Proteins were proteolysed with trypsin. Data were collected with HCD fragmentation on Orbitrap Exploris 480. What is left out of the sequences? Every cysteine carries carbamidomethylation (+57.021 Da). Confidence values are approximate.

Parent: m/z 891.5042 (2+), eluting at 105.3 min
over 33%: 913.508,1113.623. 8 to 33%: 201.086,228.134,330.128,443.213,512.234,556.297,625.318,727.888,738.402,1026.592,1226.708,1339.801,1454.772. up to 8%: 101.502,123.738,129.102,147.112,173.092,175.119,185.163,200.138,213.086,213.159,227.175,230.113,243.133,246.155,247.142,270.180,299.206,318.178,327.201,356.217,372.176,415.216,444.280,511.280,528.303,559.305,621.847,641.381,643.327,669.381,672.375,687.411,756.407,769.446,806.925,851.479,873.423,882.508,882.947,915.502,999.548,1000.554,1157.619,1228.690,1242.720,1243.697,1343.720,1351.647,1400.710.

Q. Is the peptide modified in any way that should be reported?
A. No, nothing to report.

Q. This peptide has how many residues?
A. Number of residues: 16.

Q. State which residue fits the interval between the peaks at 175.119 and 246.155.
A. Observed 71.036, residue mass 71.037, matched to alanine (A).

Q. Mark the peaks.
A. y8+ (913.508); y10+ (1113.623); y11+ (1226.708); b5+ (556.297); y9+ (1026.592); b4+ (443.213); b3+ (330.128); b7-H2O+ (738.402); y12+ (1339.801); b2+ (201.086); b6+ (669.381); a5+ (528.303); y6+ (687.411); b7+ (756.407); internal-QT (230.113); internal-EL (243.133); internal-EEL (372.176); internal-ELL (356.217); internal-LL (227.175); y1+ (175.119); a4+ (415.216); a6+ (641.381); b8-H2O+ (851.479); y2+ (246.155); a2+ (173.092)

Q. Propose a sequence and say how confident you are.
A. AEELLLSIPEIQTVAR (high)

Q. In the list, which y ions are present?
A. y1, y2, y6, y8, y9, y10, y11 and y12.

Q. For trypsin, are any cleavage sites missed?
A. No.